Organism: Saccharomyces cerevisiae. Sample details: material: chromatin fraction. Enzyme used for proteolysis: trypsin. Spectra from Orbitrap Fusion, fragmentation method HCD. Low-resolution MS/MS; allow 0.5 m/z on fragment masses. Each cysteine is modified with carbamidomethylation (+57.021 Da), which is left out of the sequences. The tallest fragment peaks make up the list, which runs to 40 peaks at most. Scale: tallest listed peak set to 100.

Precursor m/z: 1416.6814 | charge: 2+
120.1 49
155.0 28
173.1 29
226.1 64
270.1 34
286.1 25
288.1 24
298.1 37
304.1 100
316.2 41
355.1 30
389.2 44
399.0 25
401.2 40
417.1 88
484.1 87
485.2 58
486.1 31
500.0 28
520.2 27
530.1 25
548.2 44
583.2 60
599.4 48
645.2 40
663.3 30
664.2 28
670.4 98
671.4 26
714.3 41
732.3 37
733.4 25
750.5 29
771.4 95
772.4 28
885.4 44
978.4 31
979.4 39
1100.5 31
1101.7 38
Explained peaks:
y1 +K[Label:13C(6)15N(2)]	155.0
y2 +A	226.1
y3 +E	355.1
y4 +E	484.1
y5 +V	583.2
y6 +S	670.4
y7 +T	771.4
y10 +SEL	1100.5
b5	548.2
b6 +D	663.3
b7 +S	750.5
b9 +ID	978.4
b3-18	304.1
b4-18	417.1
b5-18	530.1
b6-18	645.2
b7-18	732.3
a5	520.2
y6 isotope	671.4
y7 isotope	772.4
Putative IDs:
1. FSSILDSIDVDQPEWSELTSVEEAK[Label:13C(6)15N(2)]: 99%
PTMs: a heavy SILAC label on K25
Precursor error: +0.1 ppm
Matched intensity: 58%
Backbone bonds with an ion: 12 of 24
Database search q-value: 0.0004
Protein: Carbamoyl phosphate synthase arginine-specific large chain (CPA2, P03965)
Position in protein: 697-721
Protein's organism: Saccharomyces cerevisiae
Observed mass: 2831.348 Da
Order not shown by the fragments: F1-L5, I8-D9, V10-W15, S16-L18